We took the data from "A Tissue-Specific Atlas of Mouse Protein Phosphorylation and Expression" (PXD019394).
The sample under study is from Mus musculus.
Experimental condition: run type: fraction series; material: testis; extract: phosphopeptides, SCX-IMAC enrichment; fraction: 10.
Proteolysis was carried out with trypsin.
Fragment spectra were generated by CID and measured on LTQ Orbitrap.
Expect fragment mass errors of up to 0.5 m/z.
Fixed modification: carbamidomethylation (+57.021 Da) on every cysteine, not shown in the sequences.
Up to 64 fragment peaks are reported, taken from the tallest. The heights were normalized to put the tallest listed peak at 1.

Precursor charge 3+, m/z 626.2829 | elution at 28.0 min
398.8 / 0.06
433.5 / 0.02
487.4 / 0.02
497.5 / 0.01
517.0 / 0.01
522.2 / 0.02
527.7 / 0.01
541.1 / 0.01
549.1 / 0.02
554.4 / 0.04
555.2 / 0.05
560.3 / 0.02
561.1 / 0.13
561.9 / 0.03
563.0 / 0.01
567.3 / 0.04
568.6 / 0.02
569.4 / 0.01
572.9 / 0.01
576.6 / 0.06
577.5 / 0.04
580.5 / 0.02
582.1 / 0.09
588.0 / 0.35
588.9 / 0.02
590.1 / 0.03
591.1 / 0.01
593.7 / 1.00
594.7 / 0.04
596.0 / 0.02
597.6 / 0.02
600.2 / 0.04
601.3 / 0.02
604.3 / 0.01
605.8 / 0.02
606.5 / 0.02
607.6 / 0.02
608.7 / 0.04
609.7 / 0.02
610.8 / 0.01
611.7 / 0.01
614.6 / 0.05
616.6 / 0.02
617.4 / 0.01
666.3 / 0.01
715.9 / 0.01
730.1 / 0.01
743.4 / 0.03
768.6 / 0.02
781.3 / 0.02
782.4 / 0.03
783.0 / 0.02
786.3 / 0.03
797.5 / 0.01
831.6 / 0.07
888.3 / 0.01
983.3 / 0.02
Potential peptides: {"TNTMNGS[+79.9663]KS[+79.9663]PVISRPK": "leaning", "TNT[+79.9663]MNGSKS[+79.9663]PVISRPK": "doubtful"}
The doubt is over which residue is modified.
Protein: Protein enabled homolog (Enah, Q03173) | Position in protein: 732-747 | Organism: Mus musculus | Neutral mass: 1875.827 Da
Fragment assignments for the first candidate: 398.8 is y7^2, 487.4 is y4, 582.1 is y5-H2O, 593.7 is precursor-H3PO4^3, 600.2 is y5, 782.4 is y14-H3PO4^2, 786.3 is b7, 831.6 is y14^2